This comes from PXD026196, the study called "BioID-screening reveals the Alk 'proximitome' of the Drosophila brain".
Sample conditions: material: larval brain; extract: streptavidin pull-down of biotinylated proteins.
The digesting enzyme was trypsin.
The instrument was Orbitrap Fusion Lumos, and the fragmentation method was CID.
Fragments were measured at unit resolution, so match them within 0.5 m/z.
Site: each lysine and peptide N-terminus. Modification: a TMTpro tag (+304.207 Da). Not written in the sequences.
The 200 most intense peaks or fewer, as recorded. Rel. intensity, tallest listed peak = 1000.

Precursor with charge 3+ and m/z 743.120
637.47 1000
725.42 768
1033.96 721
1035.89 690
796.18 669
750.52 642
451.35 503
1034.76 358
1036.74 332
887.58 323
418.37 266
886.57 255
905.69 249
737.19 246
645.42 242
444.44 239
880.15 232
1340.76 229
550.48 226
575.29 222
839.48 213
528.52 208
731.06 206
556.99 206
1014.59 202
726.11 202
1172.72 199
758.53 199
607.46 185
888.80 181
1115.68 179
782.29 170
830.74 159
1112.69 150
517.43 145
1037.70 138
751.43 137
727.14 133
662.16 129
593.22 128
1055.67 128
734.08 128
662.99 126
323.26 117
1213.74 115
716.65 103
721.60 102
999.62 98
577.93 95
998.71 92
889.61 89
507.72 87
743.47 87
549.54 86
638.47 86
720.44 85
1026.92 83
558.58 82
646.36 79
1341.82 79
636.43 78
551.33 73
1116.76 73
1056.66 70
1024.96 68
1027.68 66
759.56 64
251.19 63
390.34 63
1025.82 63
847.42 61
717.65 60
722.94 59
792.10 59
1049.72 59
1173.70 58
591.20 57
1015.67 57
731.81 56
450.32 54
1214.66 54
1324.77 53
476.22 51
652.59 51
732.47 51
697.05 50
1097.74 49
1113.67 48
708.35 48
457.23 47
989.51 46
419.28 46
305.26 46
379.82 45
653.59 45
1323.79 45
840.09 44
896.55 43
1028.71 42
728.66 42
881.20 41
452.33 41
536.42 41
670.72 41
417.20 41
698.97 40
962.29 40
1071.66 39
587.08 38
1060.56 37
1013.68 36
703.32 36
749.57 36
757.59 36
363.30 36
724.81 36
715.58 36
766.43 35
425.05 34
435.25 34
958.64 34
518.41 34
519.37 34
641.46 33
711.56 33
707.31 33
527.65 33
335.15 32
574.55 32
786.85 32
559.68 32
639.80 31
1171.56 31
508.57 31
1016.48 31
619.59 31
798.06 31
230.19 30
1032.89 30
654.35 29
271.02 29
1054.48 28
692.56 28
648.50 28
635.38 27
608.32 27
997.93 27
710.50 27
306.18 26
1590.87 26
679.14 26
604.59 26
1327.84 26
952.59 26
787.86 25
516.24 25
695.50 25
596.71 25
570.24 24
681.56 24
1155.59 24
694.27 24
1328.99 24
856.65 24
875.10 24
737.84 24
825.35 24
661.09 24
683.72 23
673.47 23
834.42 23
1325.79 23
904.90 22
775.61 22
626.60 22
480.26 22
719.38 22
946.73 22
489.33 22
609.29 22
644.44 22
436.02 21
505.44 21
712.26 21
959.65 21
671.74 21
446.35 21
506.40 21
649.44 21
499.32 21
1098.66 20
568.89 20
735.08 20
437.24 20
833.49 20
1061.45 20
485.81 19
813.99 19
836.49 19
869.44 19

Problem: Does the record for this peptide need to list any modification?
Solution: The answer is no.

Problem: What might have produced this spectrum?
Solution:
1. IVQIQQTGPAHLSVK, 0.99

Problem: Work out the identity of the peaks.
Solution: 323.26 is b3^2, 390.34 is a1, 418.37 is b1, 419.28 is b1 13C, 444.44 is y5^2, 451.35 is y1, 452.33 is y1 13C, 517.43 is b2, 518.41 is b2 13C, 528.52 is y7^2, 549.54 is b7-H2O^2, 550.48 is y2, 551.33 is y2 13C, 556.99 is y8^2, 558.58 is b7^2, 577.93 is b8-H2O^2, 607.46 is y9^2, 637.47 is y3, 638.47 is y3 13C, 645.42 is b3, 646.36 is b3 13C, 732.47 is y4-H2O, 737.19 is precursor-H2O^3, 750.52 is y4, 751.43 is y4 13C, 758.53 is b4, 759.56 is b4 13C, 796.18 is b12^2, 830.74 is b13-H2O^2, 839.48 is b13^2, 880.15 is b14-H2O^2, 886.57 is b5, 887.58 is y5, 905.69 is y14^2, 958.64 is y6, 959.65 is y6 13C, 1014.59 is b6, 1015.67 is b6 13C, 1055.67 is y7, 1056.66 is y7 13C, 1112.69 is y8, 1113.67 is y8 13C, 1115.68 is b7, 1116.76 is b7 13C, 1172.72 is b8, 1173.70 is b8 13C, 1213.74 is y9, 1214.66 is y9 13C, 1340.76 is b10, 1590.87 is b12

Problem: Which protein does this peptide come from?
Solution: Heat shock protein 27 (Hsp27, P02518), residues 176 to 190.

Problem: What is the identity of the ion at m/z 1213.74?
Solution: Assignment for m/z 1213.74: y9, i.e. the last 9 residues (TGPAHLSVK), charge 1+.

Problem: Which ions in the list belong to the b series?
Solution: b1, b2, b3, b4, b5, b6, b7, b8, b10, b12 and b13.